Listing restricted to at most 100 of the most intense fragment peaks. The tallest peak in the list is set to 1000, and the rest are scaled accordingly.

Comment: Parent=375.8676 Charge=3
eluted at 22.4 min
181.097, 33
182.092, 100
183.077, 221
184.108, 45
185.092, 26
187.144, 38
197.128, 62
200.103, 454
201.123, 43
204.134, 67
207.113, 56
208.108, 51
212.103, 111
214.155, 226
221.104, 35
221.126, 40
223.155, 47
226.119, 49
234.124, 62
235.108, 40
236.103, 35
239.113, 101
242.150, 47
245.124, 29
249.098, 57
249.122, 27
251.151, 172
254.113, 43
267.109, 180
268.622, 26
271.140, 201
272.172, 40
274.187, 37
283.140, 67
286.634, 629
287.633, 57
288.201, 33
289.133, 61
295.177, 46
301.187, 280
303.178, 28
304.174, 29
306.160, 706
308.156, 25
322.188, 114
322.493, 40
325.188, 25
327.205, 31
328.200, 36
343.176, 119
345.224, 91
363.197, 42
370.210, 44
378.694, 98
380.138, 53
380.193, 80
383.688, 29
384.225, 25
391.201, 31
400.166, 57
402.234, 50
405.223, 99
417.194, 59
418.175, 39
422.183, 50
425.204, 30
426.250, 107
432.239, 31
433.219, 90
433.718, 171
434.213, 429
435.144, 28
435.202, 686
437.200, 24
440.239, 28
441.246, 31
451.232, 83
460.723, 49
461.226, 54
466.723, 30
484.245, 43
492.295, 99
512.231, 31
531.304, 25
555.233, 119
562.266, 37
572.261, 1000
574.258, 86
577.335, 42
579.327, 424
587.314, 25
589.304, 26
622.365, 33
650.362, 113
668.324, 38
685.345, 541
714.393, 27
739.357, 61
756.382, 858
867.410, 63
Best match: [Carbamidomethyl]-LAQALHEMR
Match probability: 0.70
Next best: none found
Fragment assignments: 200.103 int. AQ; 214.155 a2; 223.155 int. LH-CO; 239.113 int. HE-CO; 242.150 b2; 249.098 int. HE-H2O; 251.151 int. LH; 267.109 int. HE; 271.140 int. AQA; 286.634 y4^2; 289.133 y2-NH3; 306.160 y2; 322.188 int. ALH; 343.176 y5^2; 370.210 b3; 378.694 y6^2; 380.193 int. LHE; 384.225 int. AQAL; 417.194 y3-H2O; 418.175 y3-NH3; 433.718 y7-H2O^2; 434.213 y7-NH3^2; 435.202 y3; 441.246 b4; 451.232 int. ALHE; 555.233 y4-NH3; 572.261 y4; 668.324 y5-NH3; 685.345 y5; 739.357 y6-NH3; 756.382 y6; 867.410 y7-NH3

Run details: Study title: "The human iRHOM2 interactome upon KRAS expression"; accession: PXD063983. Material from Homo sapiens was analysed. Experimental condition: material: cells (anti-HA immunoprecipitate); genotype: HA-iRhom2 wild type; treatment: GFP control; medium: DMEM high glucose with 10% FBS; extract: anti-HA pull-down, on-bead tryptic digest. Peptides were produced with trypsin as the protease. Precursors were fragmented using HCD; instrument: Q Exactive.